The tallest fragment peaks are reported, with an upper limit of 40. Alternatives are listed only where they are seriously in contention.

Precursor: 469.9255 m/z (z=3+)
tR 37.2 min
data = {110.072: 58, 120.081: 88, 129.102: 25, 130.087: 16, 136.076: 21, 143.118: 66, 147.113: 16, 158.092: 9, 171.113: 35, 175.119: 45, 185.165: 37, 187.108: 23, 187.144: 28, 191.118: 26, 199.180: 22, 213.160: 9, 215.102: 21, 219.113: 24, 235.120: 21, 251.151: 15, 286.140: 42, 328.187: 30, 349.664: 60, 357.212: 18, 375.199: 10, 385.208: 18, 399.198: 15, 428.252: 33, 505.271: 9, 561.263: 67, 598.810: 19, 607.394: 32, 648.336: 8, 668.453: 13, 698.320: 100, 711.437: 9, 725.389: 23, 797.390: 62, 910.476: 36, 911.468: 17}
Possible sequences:
1. LGLDVLVHGEAER 0.99
Molecular formula: C61H102N18O20 | Monoisotopic mass: 1406.7518 Da | Mass error: +2.1 ppm | Intensity explained: 61% | Observed mass: 1406.755 Da | Residues whose order the peaks leave open: L1-G2, L3-D4, G9-E10, A11-E12
Fragment annotation: 110.07: H immonium, 143.12: a2, 158.09: y1-17, 171.11: b2, 175.12: y1, 185.17: int(VL-28), 187.11: int(DV-28), 213.16: int(VL), 215.10: int(DV), 286.14: int(GLD), 328.19: int(LDV), 349.66: y6^2+, 375.20: y3, 385.21: int(GLDV), 399.20: y7^2+, 505.27: y9^2+, 561.26: y5, 698.32: y6, 797.39: y7, 910.48: y8

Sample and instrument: Proteins were cut into peptides with trypsin. Instrument: Q Exactive HF; fragmentation: HCD.